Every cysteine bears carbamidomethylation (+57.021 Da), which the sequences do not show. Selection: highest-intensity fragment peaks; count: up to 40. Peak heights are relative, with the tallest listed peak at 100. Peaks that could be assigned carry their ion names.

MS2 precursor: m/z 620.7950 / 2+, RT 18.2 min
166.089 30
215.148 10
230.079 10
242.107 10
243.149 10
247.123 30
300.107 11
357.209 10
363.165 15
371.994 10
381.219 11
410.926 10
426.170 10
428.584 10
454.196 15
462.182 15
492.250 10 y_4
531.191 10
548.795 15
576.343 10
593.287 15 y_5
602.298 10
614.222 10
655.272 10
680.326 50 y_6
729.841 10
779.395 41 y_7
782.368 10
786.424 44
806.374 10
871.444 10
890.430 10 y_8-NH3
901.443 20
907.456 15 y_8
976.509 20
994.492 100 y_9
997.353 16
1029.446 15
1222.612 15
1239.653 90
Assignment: VM(+15.99)SQVSTETSR [secure, 99%]
Mods: oxidation on M2
Elemental formula: C48H85N15O21S
Calculated monoisotopic mass: 1239.5765 Da
Share of listed intensity explained: 31%
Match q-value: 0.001
Precursor neutral mass: 1239.575 Da
Order not fixed by the main ion series: V1-M2, E8-R11

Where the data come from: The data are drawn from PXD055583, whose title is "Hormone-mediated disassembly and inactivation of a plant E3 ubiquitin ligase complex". Sample organism: Arabidopsis thaliana. The protein sample was treated with trypsin for digestion. What were the spectra measured on? TripleTOF 5600.